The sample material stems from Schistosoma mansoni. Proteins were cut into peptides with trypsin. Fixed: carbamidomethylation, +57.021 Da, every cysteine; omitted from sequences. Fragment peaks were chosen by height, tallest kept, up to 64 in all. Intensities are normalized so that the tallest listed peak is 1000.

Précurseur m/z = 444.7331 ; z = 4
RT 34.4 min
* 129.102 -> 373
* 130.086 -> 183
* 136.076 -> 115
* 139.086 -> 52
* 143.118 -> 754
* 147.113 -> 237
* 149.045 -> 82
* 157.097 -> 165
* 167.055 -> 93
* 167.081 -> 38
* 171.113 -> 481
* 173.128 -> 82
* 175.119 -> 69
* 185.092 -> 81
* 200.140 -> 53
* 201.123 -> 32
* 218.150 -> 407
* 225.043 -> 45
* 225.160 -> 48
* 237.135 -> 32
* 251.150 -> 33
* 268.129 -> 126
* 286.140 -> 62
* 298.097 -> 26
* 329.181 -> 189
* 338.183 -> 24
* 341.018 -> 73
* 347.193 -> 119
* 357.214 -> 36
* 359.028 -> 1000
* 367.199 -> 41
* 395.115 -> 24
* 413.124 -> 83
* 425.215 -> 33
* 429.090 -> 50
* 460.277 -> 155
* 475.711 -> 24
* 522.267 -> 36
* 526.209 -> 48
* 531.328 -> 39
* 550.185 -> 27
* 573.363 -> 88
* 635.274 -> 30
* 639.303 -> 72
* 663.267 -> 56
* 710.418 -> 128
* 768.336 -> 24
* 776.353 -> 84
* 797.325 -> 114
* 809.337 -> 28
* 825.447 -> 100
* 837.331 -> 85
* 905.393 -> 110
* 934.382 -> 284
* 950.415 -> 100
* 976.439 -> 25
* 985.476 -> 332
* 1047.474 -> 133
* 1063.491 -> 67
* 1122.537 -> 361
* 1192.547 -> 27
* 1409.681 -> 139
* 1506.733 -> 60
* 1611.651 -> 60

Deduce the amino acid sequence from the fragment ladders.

Precursor m/z 444.7331, charge 4+, neutral mass 1774.903 Da.

We read the y series from the C-terminus, starting from water plus a proton (19.018):
y1 147.113: +128.095 = K
y2 218.150: +71.037 = A
y3 347.193: +129.043 = E
y4 460.277: +113.084 = L/I
y5 573.363: +113.086 = L/I
y6 710.418: +137.055 = H
y7 825.447: +115.029 = D
y8 985.476: +160.029 = C(+57.02)
y9 1122.537: +137.061 = H
y 1409.681: +287.144 = possibly M + R, or T + W
y 1506.733: +97.052 = P
Subtract the last y ion from the whole peptide (MH+): 269.18 = possibly L/I + R

From these steps alone: {269.18}P{287.144}HCDHLLEAK. Leu and Ile weigh the same, so both are written L.

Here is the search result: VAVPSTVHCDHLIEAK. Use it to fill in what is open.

VAV weighs 269.174, for the gap of 269.18.
STV weighs 287.148, for the gap of 287.144.
The whole peptide comes to 1774.904 Da, against 1774.903 measured.

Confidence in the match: 0.99
Peak annotations:
  147.11 y1
  218.15 y2
  347.19 y3
  460.28 y4
  573.36 y5
  710.42 y6
  825.45 y7
  985.48 y8
  1122.54 y9
  1409.68 y12
  1506.73 y13
  171.11 b2
  129.10 y1-H2O
  130.09 y1-NH3
  200.14 y2-H2O
  201.12 y2-NH3
  329.18 y3-H2O
  143.12 a2
  157.10 int(PS-CO)
  167.08 int(PS-H2O)
  185.09 int(PS)
  237.14 int(VH)
  251.15 int(HL)
  268.13 int(PST-H2O)
  286.14 int(PST)
  298.10 int(HC)
  338.18 int(TVH)
  413.12 int(HCD)
  425.22 int(STVH)
  522.27 int(PSTVH)
  526.21 int(CDHL)
  550.19 int(HCDH)